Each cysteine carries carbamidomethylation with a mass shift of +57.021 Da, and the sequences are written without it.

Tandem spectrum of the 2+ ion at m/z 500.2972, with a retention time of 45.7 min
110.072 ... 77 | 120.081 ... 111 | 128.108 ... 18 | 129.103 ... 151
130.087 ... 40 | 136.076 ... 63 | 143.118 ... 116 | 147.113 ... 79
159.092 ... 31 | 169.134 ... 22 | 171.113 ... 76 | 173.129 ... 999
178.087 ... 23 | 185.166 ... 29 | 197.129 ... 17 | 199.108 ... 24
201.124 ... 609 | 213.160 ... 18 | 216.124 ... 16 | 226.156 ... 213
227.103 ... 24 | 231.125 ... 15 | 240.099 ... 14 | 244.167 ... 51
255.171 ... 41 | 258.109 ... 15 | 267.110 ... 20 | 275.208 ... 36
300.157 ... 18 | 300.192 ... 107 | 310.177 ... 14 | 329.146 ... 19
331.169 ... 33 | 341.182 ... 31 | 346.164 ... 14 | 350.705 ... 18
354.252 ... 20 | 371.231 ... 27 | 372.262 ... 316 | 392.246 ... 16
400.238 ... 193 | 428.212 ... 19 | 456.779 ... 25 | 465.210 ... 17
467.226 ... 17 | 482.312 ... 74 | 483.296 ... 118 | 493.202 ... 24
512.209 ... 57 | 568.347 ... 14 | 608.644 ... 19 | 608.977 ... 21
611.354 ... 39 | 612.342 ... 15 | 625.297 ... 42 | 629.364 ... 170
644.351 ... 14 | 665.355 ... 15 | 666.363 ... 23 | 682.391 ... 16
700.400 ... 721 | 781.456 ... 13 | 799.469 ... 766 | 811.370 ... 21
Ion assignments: 147.11 [y1 +K] | 275.21 [y2 +K] | 372.26 [y3 +P] | 629.36 [y5 +EQ] | 700.40 [y6 +A] | 350.71 [y6++] | 799.47 [y7 +V] | 400.24 [y7++] | 456.78 [y8++ +L] | 201.12 [b2 +SL] | 300.19 [b3 +V] | 371.23 [b4 +A] | 129.10 [y1-H2O] | 130.09 [y1-NH3] | 354.25 [y3-H2O] | 482.31 [y4-H2O] | 483.30 [y4-NH3] | 611.35 [y5-H2O] | 612.34 [y5-NH3] | 682.39 [y6-H2O] | 781.46 [y7-H2O] | 173.13 [a2] | 143.12 [internal VA-CO] | 171.11 [internal VA] | 185.17 [internal LV-CO] | 213.16 [internal LV] | 226.16 [internal PK] | 240.10 [internal EQ-H2O] | 258.11 [internal EQ] | 300.16 [internal VAE] | 329.15 [internal AEQ] | 428.21 [internal VAEQ]
Sequence: SLVAEQPKK 99%
Molecular formula: C44H78N12O14
Monoisotopic mass: 998.5760 Da
Error: +3.8 ppm
Intensity explained: 84%
Taxon: Homo sapiens
Observed mass: 998.580 Da
Stretches of unproven order: E5-Q6

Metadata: The sample is from Homo sapiens. Ions fragmented via HCD.